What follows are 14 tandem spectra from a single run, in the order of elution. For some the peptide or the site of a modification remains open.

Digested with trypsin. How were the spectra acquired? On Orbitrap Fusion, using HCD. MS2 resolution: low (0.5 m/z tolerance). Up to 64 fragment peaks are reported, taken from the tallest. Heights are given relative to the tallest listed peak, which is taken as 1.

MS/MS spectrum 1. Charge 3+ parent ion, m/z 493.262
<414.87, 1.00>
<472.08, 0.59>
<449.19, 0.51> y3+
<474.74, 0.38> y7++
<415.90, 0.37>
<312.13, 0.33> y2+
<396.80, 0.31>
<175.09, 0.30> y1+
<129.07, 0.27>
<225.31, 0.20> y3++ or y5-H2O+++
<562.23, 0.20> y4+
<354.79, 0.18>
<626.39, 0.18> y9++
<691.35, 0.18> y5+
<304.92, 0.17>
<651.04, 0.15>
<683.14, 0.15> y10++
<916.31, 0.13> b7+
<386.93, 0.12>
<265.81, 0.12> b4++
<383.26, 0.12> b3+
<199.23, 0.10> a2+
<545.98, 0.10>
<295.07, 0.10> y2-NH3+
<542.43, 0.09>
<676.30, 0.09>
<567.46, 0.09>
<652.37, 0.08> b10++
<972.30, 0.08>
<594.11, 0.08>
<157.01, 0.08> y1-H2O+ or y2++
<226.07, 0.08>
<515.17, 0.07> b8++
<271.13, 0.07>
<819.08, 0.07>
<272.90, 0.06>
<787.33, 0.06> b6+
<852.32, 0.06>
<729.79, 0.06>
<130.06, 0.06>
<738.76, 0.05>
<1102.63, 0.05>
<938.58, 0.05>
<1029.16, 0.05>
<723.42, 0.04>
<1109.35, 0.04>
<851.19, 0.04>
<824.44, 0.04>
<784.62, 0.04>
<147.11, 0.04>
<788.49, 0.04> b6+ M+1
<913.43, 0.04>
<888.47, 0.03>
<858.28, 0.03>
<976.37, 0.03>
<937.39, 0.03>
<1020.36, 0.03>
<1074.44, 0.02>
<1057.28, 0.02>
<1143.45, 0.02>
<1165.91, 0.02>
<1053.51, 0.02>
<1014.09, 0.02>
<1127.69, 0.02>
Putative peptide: LLRM(ox)EQELHHR
Conf.: 99%
Theoretical neutral mass: 1476.7620 Da
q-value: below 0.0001
Observed mass: 1476.764 Da

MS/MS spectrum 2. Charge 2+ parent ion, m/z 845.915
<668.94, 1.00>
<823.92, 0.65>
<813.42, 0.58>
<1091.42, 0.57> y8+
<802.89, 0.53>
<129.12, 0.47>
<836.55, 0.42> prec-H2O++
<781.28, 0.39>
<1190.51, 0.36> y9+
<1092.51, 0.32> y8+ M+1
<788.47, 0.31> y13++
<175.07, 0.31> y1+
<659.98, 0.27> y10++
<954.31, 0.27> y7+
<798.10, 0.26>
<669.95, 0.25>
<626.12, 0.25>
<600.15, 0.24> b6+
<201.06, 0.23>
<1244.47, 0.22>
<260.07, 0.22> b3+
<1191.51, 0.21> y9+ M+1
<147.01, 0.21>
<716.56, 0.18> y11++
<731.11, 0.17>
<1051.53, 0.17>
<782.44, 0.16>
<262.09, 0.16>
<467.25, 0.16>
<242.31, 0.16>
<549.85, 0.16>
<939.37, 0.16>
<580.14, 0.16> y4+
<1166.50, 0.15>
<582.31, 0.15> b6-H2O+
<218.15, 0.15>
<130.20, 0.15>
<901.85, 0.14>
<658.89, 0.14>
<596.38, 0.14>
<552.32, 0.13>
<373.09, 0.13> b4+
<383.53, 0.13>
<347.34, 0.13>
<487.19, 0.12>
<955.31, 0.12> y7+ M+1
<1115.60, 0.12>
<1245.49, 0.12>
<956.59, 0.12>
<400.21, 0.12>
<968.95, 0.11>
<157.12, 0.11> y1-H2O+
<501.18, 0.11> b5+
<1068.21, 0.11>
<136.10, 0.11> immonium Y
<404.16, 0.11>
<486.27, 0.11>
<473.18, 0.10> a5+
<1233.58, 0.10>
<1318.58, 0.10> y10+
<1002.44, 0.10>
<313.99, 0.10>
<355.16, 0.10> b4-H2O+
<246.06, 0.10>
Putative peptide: DGSLKVHQDMELYR
Conf.: 99%
Theoretical neutral mass: 1689.8145 Da
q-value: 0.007
Observed mass: 1689.815 Da

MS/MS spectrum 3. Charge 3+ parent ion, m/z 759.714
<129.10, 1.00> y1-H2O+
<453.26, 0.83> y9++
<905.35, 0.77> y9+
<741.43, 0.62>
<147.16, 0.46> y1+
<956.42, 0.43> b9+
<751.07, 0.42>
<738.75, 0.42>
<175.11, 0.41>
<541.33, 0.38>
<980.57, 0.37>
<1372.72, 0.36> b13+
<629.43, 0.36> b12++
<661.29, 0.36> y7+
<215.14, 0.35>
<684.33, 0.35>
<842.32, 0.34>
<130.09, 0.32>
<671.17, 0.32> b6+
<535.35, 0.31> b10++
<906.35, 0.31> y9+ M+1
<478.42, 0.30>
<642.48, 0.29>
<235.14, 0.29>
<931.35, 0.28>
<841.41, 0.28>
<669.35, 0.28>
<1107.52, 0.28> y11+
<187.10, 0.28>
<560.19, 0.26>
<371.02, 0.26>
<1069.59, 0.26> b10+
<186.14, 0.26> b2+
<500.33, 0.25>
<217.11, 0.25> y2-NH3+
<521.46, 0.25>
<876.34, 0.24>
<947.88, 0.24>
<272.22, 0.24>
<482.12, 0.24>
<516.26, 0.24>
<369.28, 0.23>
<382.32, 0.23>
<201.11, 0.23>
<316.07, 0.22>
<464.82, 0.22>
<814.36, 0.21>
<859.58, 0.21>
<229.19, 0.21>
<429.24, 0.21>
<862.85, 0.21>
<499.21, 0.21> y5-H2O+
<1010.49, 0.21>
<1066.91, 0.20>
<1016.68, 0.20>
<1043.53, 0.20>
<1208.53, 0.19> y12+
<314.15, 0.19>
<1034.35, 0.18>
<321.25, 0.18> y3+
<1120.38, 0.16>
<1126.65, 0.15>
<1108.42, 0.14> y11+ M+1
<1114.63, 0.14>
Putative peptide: GKEKEVDGLLTSDPM(ox)GSPVSSK
Conf.: 90%
Theoretical neutral mass: 2276.1206 Da
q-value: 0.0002
Observed mass: 2276.120 Da

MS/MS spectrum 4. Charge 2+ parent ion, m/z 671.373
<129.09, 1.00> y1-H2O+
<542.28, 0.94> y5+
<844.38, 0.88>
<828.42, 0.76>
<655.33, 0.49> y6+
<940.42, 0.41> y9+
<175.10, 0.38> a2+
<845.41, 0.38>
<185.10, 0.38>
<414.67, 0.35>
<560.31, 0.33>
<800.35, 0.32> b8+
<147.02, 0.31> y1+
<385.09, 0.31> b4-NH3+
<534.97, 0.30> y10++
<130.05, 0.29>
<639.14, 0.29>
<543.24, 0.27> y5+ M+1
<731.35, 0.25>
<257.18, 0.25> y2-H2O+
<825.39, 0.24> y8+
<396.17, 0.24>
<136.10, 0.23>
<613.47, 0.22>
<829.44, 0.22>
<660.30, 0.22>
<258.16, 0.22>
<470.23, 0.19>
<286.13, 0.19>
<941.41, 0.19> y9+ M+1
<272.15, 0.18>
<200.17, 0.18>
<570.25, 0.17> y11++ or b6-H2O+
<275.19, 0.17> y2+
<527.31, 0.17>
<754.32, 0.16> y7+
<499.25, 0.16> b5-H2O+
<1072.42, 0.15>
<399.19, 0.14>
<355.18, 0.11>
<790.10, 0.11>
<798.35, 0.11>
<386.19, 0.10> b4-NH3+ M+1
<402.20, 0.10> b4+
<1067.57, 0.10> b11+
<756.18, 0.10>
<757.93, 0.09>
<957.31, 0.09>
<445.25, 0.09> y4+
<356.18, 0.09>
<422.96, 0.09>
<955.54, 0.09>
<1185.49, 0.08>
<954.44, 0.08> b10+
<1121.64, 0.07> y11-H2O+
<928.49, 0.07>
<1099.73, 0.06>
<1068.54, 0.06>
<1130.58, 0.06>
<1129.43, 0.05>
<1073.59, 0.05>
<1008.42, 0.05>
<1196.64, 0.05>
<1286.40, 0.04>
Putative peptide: DSAKDAVIPGLQK
Conf.: 50%
Could also be: DSAKDAVIPGIQK - 50%
The I/L forms fit the peaks equally well.
Observed mass: 1340.731 Da

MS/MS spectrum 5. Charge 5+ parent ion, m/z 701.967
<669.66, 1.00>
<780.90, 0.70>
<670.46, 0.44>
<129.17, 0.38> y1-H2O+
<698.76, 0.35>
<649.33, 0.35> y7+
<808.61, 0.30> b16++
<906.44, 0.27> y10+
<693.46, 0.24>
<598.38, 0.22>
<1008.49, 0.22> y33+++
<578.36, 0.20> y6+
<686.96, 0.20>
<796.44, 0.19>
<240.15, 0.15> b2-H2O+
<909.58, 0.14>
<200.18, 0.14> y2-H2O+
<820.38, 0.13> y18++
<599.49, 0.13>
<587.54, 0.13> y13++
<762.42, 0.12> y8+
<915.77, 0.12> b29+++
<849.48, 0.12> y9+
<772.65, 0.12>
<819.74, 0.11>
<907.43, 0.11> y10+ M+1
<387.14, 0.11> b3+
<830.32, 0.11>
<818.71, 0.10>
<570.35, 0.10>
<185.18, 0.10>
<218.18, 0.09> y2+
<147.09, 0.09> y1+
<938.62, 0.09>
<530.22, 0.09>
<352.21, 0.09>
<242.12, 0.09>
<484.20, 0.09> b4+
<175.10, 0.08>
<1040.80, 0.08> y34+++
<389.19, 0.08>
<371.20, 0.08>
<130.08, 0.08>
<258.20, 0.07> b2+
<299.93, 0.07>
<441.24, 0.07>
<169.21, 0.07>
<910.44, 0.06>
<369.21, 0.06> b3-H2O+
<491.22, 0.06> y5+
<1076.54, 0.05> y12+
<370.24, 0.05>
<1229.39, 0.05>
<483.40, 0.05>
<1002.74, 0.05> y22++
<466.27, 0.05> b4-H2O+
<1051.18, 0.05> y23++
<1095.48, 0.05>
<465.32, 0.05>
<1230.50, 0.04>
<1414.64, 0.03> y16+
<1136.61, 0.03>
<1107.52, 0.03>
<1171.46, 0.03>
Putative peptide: KEEPPGGSDHSGARPIPGPPKPSGPGLGSLASSSVAK
Conf.: 99%
Theoretical neutral mass: 3504.7961 Da
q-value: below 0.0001
Observed mass: 3504.799 Da

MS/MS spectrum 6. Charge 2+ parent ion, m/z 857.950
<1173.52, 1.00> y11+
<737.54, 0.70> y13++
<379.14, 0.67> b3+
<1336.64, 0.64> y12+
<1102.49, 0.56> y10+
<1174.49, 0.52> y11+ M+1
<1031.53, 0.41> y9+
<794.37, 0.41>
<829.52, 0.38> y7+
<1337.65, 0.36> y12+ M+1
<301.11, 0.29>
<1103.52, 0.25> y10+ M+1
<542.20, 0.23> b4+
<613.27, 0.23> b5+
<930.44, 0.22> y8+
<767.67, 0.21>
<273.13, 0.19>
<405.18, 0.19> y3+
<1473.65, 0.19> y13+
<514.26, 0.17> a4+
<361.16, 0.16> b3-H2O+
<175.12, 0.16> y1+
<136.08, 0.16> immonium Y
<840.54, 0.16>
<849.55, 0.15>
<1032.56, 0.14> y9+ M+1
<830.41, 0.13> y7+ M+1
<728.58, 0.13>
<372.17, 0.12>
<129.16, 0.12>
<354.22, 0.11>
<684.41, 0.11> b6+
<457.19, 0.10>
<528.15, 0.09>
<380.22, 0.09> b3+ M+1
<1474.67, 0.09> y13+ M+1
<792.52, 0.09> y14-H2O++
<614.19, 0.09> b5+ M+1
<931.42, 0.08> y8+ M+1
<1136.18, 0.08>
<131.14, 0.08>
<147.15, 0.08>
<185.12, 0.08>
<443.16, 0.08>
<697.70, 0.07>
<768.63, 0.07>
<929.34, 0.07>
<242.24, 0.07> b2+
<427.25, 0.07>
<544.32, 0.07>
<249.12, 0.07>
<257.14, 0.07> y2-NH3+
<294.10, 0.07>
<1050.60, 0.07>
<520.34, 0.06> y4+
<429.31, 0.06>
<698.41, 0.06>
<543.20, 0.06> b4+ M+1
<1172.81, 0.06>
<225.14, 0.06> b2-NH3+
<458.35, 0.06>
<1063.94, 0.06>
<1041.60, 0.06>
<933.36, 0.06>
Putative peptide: LQHYAATTPIVDMVR
Conf.: 99%
Theoretical neutral mass: 1713.8872 Da
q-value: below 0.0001
Observed mass: 1713.885 Da

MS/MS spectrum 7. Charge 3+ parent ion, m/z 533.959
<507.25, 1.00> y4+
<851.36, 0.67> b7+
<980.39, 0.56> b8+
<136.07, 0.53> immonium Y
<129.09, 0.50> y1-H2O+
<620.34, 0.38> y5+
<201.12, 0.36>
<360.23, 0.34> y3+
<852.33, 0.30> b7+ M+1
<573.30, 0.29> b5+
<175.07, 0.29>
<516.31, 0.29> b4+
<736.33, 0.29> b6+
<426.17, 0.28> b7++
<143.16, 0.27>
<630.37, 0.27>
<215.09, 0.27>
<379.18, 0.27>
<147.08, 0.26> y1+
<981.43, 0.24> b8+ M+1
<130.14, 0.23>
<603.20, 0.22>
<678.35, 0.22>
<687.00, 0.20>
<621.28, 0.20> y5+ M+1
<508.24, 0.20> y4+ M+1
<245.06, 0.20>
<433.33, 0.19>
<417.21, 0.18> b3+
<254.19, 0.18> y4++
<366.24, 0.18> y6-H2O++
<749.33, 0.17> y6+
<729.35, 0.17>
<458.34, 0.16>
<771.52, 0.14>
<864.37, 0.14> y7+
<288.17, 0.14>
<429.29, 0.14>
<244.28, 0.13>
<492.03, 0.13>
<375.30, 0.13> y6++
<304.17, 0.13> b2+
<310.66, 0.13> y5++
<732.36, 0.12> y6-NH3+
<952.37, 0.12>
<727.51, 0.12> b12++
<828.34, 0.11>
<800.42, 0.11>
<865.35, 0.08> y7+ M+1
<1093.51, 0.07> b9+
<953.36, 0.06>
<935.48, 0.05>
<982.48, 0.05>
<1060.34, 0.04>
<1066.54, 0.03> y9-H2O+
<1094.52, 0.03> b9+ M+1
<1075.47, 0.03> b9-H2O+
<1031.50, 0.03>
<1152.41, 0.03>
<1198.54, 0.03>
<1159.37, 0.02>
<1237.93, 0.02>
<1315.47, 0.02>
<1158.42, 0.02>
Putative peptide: FRIVGYDEIFGRK
Conf.: 99%
Theoretical neutral mass: 1598.8569 Da
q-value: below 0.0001
Observed mass: 1598.855 Da

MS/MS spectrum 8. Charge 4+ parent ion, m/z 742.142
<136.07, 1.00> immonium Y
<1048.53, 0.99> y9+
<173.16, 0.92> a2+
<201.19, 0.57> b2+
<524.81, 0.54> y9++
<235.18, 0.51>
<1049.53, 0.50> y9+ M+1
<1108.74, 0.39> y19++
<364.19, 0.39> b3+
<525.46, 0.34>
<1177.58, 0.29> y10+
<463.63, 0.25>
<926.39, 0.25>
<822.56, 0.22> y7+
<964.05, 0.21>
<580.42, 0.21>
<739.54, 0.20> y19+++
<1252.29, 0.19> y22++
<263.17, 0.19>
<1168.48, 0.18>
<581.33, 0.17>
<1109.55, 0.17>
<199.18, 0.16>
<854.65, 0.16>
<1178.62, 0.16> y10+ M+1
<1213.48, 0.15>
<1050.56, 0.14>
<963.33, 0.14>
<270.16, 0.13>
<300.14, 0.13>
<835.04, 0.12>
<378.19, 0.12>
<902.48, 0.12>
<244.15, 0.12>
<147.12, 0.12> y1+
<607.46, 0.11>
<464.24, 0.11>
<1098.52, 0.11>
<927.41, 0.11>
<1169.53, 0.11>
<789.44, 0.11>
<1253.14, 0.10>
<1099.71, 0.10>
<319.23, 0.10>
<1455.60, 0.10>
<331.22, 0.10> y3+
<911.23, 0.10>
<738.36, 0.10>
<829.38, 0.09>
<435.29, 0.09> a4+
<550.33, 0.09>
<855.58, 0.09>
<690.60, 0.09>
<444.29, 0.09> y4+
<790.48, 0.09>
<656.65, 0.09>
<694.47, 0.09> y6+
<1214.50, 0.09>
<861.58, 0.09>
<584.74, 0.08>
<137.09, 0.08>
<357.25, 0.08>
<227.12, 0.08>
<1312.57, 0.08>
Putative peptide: SLYVDTAPMRGQIQDIEPEQIHLAIK
Conf.: 99%
Theoretical neutral mass: 2964.5379 Da
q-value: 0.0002
Observed mass: 2964.539 Da

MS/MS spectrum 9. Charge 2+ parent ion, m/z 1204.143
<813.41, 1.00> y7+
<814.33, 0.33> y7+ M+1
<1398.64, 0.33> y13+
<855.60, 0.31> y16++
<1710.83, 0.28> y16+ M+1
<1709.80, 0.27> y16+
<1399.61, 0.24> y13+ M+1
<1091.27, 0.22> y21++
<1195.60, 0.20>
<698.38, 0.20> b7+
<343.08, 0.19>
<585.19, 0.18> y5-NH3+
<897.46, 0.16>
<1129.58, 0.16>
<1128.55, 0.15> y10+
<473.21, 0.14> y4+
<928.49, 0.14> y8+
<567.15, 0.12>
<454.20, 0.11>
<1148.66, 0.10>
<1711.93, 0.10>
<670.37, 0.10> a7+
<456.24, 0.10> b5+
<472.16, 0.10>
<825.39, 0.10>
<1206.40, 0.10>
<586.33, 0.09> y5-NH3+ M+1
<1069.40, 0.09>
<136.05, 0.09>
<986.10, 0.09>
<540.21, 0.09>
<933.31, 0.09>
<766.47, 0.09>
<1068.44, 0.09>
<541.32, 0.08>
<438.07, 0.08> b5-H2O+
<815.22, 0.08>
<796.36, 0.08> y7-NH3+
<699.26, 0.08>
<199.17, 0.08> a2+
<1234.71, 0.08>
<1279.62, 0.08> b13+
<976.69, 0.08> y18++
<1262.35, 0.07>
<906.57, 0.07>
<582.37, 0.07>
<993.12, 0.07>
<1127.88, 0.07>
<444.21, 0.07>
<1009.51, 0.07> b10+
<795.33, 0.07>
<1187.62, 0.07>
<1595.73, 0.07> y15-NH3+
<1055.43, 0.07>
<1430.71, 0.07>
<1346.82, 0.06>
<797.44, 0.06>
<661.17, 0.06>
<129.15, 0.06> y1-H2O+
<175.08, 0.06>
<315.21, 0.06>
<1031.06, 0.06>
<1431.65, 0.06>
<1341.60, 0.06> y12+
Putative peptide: ILGGDLEPTLGNVSLDPNERIGK
Conf.: 90%
Theoretical neutral mass: 2406.2755 Da
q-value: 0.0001
Observed mass: 2406.271 Da

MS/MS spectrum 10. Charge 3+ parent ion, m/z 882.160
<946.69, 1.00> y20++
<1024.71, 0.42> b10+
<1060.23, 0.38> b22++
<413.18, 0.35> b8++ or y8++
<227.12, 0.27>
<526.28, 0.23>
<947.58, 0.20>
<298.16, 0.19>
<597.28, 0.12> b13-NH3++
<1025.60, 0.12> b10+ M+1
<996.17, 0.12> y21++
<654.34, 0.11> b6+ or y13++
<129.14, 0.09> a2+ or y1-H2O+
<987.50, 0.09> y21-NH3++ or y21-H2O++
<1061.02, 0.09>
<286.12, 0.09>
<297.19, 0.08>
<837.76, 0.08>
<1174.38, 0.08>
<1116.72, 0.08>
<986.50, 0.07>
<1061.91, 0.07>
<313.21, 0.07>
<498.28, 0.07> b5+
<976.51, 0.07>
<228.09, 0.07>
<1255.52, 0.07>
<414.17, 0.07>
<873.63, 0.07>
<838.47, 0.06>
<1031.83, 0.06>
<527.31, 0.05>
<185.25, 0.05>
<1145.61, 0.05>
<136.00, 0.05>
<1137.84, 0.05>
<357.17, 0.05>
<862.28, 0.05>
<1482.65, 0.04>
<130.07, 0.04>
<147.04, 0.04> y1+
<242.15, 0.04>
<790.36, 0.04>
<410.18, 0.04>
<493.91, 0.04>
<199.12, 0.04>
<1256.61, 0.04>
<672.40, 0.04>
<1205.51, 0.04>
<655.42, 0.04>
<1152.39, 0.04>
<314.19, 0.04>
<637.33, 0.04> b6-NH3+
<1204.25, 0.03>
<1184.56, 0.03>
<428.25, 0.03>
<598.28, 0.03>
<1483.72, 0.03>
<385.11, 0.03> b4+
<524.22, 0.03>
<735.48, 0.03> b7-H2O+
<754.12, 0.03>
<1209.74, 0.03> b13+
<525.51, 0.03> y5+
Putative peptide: VGMPLRVAVTGAGQSPALDVTVHAIGK
Conf.: 90%
Theoretical neutral mass: 2643.4530 Da
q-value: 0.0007
Observed mass: 2643.458 Da

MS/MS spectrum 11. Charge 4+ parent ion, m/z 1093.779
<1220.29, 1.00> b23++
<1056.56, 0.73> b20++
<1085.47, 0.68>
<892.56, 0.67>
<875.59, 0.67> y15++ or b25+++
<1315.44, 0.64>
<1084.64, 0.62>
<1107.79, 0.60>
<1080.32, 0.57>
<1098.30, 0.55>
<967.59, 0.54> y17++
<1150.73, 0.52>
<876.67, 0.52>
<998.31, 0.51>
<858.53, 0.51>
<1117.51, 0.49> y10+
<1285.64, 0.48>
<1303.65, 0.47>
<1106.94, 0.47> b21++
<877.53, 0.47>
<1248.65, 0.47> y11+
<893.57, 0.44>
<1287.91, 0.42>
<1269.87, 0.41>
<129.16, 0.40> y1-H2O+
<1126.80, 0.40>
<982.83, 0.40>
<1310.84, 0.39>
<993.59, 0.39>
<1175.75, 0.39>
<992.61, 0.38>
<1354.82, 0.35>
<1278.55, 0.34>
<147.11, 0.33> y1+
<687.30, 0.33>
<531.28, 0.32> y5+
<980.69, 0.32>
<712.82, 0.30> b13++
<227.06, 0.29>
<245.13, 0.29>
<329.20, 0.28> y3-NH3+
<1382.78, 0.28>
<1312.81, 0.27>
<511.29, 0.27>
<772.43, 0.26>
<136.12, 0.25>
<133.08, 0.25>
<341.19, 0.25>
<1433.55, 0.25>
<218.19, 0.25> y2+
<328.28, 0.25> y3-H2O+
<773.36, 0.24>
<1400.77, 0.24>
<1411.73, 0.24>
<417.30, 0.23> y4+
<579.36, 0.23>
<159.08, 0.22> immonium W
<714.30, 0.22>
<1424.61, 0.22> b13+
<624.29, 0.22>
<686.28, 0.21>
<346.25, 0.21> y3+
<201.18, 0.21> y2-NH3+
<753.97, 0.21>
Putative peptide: VLGTGEKPAWHFTPDVTAGFTPEPSPFEQMSQEELNAQAK
Conf.: 90%
Theoretical neutral mass: 4371.0794 Da
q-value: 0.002
Observed mass: 4371.087 Da

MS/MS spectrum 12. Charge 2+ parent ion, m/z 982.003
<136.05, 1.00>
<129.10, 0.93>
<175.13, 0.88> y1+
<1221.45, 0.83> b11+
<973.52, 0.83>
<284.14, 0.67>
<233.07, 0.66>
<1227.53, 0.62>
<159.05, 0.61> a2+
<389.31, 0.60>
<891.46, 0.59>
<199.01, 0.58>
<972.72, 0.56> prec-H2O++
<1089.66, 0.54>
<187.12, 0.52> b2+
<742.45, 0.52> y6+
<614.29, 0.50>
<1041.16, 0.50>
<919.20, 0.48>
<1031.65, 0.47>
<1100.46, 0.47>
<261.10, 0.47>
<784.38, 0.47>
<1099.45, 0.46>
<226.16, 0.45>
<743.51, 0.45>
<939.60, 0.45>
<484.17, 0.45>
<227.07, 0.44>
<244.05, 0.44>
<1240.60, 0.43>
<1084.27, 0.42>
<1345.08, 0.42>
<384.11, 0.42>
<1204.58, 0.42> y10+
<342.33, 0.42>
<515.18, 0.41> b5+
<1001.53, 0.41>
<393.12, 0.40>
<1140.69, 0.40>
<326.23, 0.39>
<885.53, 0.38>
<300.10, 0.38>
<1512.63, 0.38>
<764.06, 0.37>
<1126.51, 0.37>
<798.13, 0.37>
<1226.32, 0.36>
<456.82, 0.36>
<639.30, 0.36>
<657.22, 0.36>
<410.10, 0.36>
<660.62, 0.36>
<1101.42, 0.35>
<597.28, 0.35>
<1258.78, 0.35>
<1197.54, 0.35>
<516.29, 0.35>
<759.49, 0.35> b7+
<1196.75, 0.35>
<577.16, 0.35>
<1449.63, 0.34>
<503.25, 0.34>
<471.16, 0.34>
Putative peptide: VSRGDMLSMEDVLEILR
Conf.: 90%
Theoretical neutral mass: 1961.9914 Da
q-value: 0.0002
Observed mass: 1961.991 Da

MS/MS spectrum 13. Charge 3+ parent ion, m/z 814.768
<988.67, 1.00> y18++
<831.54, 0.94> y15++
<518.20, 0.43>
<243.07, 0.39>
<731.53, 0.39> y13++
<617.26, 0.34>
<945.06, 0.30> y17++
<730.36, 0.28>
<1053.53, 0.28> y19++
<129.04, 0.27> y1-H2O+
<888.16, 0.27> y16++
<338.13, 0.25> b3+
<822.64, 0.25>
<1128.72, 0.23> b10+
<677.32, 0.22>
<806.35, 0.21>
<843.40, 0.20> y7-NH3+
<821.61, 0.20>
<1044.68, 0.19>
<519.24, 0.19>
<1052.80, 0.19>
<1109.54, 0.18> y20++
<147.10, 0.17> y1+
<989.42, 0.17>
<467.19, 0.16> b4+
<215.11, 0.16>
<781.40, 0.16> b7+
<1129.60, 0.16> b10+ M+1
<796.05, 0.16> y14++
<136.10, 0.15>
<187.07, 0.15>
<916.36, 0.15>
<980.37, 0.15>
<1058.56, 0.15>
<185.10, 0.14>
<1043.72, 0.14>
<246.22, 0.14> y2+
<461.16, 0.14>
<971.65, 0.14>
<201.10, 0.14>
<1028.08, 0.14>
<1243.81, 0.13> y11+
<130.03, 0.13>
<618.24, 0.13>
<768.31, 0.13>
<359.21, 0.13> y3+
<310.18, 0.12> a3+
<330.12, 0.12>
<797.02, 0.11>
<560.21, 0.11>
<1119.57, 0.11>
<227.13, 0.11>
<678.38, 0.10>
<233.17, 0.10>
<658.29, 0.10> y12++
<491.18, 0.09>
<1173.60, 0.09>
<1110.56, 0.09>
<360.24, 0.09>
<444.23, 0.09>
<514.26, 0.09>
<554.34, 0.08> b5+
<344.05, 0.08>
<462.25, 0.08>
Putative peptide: (pyro)-QLLESNIAEFAALQATREDIVK
Conf.: 99%
Theoretical neutral mass: 2441.2802 Da
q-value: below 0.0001
Observed mass: 2441.282 Da

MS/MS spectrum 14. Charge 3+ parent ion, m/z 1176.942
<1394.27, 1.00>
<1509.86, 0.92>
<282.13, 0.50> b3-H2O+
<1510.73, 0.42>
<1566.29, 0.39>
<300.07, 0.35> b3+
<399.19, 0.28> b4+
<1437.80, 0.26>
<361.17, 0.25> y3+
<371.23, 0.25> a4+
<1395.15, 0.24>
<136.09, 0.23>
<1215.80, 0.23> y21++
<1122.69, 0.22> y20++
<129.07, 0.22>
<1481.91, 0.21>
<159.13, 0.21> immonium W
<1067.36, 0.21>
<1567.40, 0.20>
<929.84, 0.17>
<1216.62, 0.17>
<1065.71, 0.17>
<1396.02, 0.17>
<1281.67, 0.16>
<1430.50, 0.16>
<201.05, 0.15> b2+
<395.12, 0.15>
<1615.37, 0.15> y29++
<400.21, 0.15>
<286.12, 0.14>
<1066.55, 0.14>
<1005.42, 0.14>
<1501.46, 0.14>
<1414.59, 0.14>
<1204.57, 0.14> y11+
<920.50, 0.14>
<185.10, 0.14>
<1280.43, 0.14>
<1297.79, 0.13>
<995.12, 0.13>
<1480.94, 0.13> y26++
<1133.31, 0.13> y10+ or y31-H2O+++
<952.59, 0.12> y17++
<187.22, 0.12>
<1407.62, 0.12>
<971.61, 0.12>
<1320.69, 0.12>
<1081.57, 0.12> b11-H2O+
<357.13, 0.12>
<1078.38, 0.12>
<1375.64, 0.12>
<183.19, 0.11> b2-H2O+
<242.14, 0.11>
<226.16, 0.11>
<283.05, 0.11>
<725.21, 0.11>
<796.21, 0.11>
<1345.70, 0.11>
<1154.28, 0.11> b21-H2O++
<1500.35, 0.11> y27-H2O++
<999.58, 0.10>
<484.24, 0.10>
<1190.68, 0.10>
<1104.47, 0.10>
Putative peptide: LSVVIGSSPQMWLNLQNAWSLAEAEKTVDVSR
Conf.: 90%
Theoretical neutral mass: 3527.8083 Da
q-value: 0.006
Observed mass: 3527.804 Da